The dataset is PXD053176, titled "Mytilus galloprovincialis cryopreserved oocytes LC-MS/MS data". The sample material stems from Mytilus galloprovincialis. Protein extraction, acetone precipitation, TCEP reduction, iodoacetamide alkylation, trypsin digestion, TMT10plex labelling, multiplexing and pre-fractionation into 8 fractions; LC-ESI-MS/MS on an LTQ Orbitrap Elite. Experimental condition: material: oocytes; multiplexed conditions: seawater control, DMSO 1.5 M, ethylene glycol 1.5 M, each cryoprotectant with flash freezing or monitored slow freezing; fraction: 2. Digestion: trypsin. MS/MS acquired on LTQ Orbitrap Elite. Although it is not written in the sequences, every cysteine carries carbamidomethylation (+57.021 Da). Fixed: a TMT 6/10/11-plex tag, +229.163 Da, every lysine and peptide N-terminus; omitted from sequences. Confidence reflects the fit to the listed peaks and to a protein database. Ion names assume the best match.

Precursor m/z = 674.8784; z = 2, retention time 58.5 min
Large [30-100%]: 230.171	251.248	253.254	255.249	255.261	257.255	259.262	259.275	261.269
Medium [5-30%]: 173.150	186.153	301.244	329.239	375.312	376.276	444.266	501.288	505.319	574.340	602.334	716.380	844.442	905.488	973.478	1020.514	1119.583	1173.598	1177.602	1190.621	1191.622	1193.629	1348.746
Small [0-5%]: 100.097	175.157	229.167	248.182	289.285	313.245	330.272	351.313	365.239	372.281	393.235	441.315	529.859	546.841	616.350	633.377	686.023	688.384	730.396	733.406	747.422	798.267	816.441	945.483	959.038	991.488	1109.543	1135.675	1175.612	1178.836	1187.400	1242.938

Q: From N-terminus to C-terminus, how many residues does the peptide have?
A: The peptide has 8 residues.

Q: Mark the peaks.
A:
- 376.28: y1
- 505.32: y2
- 633.38: y3
- 747.42: y4
- 905.49: y6
- 1020.51: y7
- 329.24: b1
- 444.27: b2
- 501.29: b3
- 602.33: b4
- 716.38: b5
- 844.44: b6
- 973.48: b7
- 616.35: y3-NH3
- 730.40: y4-NH3
- 301.24: a1
- 574.34: a4
- 688.38: a5
- 816.44: a6
- 945.48: a7
- 1348.75: precursor
- 230.17: cleaved tag

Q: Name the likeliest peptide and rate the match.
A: VDGTNQEK - very strong

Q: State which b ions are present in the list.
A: b1, b2, b3, b4, b5, b6 and b7.

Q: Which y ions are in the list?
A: y1, y2, y3, y4, y6 and y7.

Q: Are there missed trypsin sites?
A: None were missed.